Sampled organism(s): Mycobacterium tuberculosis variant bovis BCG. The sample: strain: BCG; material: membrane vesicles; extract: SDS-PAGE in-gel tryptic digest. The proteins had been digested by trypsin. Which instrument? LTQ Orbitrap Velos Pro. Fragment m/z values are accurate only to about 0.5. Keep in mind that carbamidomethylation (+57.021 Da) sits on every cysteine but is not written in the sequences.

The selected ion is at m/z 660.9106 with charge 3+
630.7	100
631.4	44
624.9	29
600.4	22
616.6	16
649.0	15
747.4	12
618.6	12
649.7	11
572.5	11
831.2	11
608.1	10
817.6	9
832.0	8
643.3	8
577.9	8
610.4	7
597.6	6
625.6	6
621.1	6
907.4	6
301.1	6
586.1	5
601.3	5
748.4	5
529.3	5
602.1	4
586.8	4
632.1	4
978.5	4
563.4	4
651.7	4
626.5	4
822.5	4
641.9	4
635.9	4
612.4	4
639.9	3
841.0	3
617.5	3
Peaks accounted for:
- 600.4: y6
- 747.4: y7
- 618.6: y11++
- 831.2: y15++
- 907.4: y8
- 301.1: y3
- 601.3: y6 iso1
- 748.4: y7 iso1
- 529.3: y5
- 978.5: y9
- 841.0: b14++
Top hit: CCAADDKEACFAVEGPK + an iron(III) ion in place of three protons (+52.911 Da) (site open) 0.90
Protein match: Albumin (ALB, P02769) | Residues: 581-597 | Precursor neutral mass: 1979.710 Da